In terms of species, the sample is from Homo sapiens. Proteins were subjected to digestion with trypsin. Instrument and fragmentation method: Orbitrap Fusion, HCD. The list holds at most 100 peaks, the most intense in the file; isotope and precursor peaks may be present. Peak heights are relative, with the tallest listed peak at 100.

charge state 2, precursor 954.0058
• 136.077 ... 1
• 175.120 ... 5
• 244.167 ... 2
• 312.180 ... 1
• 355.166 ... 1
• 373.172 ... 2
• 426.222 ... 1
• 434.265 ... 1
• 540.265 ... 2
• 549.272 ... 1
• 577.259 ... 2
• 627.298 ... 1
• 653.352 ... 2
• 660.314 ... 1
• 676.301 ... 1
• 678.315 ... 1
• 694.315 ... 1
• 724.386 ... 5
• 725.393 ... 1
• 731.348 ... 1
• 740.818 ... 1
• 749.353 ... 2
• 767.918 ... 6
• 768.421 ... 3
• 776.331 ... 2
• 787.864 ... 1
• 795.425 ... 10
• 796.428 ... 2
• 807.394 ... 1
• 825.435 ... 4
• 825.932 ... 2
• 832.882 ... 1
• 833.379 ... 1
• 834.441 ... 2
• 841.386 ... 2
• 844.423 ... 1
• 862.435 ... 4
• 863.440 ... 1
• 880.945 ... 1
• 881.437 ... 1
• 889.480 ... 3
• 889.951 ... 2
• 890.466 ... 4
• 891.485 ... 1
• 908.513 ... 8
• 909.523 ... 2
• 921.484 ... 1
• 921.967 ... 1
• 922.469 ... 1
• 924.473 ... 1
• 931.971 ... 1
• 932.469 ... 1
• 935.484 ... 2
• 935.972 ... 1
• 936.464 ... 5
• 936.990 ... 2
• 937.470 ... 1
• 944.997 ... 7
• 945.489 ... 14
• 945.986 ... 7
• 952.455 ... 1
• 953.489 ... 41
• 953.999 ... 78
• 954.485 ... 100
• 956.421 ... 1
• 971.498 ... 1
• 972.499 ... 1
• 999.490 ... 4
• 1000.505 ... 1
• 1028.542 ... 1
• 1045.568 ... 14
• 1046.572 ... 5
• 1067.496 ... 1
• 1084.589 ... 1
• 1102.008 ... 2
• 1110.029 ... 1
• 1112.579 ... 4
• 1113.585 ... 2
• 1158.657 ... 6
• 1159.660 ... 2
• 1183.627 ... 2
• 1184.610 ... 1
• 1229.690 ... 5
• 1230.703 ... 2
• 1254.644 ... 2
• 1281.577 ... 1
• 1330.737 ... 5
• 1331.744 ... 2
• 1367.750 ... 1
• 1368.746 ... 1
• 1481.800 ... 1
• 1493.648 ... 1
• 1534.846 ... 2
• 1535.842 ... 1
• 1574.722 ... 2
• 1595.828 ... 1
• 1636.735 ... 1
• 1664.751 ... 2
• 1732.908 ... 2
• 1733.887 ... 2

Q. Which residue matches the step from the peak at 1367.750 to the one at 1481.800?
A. A difference of 114.050 is observed; it matches asparagine (N), residue mass 114.043.

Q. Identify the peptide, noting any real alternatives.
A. KEDGFTALHLAALNNHR, probability 0.99

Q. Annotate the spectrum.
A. 175.120 y(1), 312.180 y(2), 355.166 b(3)-H2O, 373.172 b(3), 426.222 y(3), 540.265 y(4), 549.272 a(5), 577.259 b(5), 653.352 y(5), 660.314 b(6)-H2O, 678.315 b(6), 724.386 y(6), 725.393 y(6) iso1, 731.348 b(7)-H2O, 749.353 b(7), 767.918 y(14)++, 768.421 y(14)++ iso1, 795.425 y(7), 796.428 y(7) iso1, 825.435 y(15)++, 825.932 y(15)++ iso1, 834.441 a(8), 844.423 b(8)-H2O, 862.435 b(8), 863.440 b(8) iso1, 880.945 y(16)-H2O++, 881.437 y(16)-NH3++, 889.951 y(16)++, 891.485 y(8)-NH3, 908.513 y(8), 909.523 y(8) iso1, 944.997 prec-H2O++, 945.489 prec-NH3++, 945.986 prec-NH3++ iso1, 953.999 prec++, 971.498 a(9), 972.499 a(9) iso1, 999.490 b(9), 1028.542 y(9)-NH3, 1045.568 y(9), 1046.572 y(9) iso1, 1084.589 a(10), 1112.579 b(10), 1113.585 b(10) iso1, 1158.657 y(10), 1159.660 y(10) iso1, 1183.627 b(11), 1229.690 y(11), 1230.703 y(11) iso1, 1254.644 b(12), 1330.737 y(12), 1331.744 y(12) iso1, 1367.750 b(13), 1368.746 b(13) iso1, 1481.800 b(14), 1534.846 y(14), 1535.842 y(14) iso1, 1595.828 b(15), 1732.908 b(16)

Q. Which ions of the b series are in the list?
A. b3, b5, b6, b7, b8, b9, b10, b11, b12, b13, b14, b15 and b16.

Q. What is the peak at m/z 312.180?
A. m/z 312.180 is due to y(2), that is, the last 2 residues (HR), charge 1+.

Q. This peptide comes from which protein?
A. E3 ubiquitin-protein ligase MIB2 (MIB2, Q96AX9), residues 631 to 647.